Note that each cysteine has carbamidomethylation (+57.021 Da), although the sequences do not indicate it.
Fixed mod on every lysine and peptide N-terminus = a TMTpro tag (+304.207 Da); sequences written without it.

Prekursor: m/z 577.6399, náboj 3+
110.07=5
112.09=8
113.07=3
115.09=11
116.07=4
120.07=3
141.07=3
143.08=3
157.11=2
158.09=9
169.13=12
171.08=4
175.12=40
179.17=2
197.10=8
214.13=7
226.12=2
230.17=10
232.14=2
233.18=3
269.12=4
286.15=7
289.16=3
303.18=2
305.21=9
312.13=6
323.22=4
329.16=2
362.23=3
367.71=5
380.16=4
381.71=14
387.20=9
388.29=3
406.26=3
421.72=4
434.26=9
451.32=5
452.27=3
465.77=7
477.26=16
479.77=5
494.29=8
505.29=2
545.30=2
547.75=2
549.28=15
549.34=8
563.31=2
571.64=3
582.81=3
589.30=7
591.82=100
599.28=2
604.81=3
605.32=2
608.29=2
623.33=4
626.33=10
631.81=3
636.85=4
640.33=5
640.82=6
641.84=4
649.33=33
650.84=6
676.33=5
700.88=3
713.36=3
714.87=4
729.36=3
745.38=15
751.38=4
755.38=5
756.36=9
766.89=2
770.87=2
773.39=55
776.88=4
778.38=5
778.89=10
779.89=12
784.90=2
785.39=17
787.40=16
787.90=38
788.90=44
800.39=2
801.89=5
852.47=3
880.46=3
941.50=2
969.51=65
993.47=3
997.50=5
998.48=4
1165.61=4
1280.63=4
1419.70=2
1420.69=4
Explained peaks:
y1 +R 175.12
y2 +Q 303.18
y5 +GTQ 589.30
y6 +S 676.33
y7 +P 773.39
y7^2 387.20
y9 +PV 969.51
y10^2 +R 563.31
y11^2 +G 591.82
y12^2 +D 649.33
b1 +E 434.26
b2 +D 549.28
b4^2 +GR 381.71
b6^2 +PV 479.77
b10^2 650.84
b11^2 +Q 714.87
y1-H2O 157.11
y1-NH3 158.09
y2-NH3 286.15
y7-H2O 755.38
y7-NH3 756.36
y11-NH3 1165.61
y11-H2O^2 582.81
y12-NH3 1280.63
y12-H2O^2 640.33
y12-NH3^2 640.82
b4-NH3 745.38
b5-NH3^2 421.72
b6-NH3 941.50
b10-H2O^2 641.84
a1 406.26
p-H2O^3 571.64
internal GR 214.13
internal DGR 329.16
internal PSGTQQ 599.28
immonium R-NH3 112.09
cleaved tag 305.21
Leading candidate: EDGRPVPSGTQQR - near certain, 99%
Formula: C65[13C]7H120N22[15N]2O25 | Calculated mass: 1729.9032 Da | Precursor mass error: -3.1 ppm | Share of listed intensity explained: 56% | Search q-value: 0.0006 | Protein's organism: Homo sapiens | Precursor neutral mass: 1729.898 Da | Residues the ladder does not order: P5-V6, G9-T10

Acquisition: Sampled organism(s): Homo sapiens. Proteolysis: trypsin. Peptides were fragmented with HCD and the spectra were recorded on Orbitrap Exploris 480.